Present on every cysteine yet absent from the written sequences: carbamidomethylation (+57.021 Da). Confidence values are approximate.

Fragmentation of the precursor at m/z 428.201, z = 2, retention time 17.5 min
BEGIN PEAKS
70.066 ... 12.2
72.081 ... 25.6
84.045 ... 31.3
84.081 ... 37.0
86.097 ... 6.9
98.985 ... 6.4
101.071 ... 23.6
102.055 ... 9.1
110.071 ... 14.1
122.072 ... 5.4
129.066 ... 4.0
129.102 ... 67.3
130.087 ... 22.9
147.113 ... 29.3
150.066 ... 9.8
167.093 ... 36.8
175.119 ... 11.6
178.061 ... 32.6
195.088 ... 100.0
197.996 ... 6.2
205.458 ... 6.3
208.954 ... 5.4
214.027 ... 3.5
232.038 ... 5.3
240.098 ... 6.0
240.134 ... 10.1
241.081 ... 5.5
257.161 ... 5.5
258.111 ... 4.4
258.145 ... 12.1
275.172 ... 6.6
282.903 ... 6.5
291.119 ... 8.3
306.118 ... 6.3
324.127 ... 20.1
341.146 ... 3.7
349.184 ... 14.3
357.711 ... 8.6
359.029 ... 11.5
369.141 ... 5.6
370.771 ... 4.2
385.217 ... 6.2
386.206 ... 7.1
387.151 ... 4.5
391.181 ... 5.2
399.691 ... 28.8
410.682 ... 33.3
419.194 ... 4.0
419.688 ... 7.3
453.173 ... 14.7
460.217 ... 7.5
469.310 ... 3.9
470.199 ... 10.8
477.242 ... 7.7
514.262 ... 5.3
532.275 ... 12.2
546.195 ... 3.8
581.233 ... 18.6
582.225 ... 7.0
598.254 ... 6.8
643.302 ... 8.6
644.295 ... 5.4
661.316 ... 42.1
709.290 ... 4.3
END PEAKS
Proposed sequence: GHEEQQK [99%]
Calculated mass: 854.3882 Da
Share of listed intensity explained: 68%
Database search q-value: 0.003
Protein: Reticulocalbin-2 (RCN2, Q14257)
Position in protein: 58-64
Peptide ends: one end was not made by the enzyme
Order not shown by the fragments: none
Explained peaks:
84.045,immonium E-H2O
84.081,immonium K-NH3
101.071,immonium Q
102.055,immonium E
110.071,immonium H
129.102,y1-H2O
130.087,y1-NH3
147.113,y1
167.093,a2
195.088,b2
240.098,int EQ-H2O
257.161,y2-H2O
258.111,int EQ
258.145,y2-NH3
275.172,y2
291.119,b5++
306.118,b3-H2O
324.127,b3
369.141,int EEQ-H2O
385.217,y3-H2O
386.206,y3-NH3
387.151,int EEQ
391.181,y6-NH3++
399.691,y6++
419.194,precursor-H2O++
419.688,precursor-NH3++
453.173,b4
514.262,y4-H2O
532.275,y4
581.233,b5
643.302,y5-H2O
644.295,y5-NH3
661.316,y5
709.290,b6

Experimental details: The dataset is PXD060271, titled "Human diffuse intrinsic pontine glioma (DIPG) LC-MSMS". The sample comes from Homo sapiens. Proteolysis: trypsin. Spectra were acquired by HCD fragmentation; the instrument was Q Exactive HF.